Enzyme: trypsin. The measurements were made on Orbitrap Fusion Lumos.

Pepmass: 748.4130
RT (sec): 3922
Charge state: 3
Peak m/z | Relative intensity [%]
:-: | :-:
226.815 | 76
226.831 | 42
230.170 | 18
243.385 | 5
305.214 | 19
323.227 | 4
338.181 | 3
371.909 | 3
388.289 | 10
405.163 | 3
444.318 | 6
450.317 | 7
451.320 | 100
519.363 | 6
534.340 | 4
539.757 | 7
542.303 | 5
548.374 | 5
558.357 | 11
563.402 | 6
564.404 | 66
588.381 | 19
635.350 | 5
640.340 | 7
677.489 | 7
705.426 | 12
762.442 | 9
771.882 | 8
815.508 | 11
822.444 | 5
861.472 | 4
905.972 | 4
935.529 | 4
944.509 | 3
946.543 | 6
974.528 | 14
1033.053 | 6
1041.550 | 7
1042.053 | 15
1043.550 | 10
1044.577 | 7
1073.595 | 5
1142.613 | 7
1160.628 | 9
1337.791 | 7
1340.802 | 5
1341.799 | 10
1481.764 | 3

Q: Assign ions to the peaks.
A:
m/z 451.320: y1
m/z 588.381: y2
m/z 815.508: y4
m/z 946.543: y5
m/z 542.303: y6++
m/z 635.350: y8++
m/z 1481.764: y10
m/z 558.357: b3
m/z 705.426: b4
m/z 762.442: b5
m/z 974.528: b7
m/z 1073.595: b8
m/z 1160.628: b9
m/z 771.882: b12++
m/z 1142.613: b9-H2O
m/z 640.340: b10-H2O++
m/z 305.214: whole tag

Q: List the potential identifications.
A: (+304.21)-PGVFGPDVSHMNLHK(+304.21) [99%]

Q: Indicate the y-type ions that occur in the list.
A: y1, y2, y4, y5, y6, y8 and y10.

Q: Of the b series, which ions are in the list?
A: b3, b4, b5, b7, b8, b9 and b12.

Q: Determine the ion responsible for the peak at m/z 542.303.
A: For m/z 542.303, the assignment is y6++: the last 6 residues (HMNLHK), charge 2+.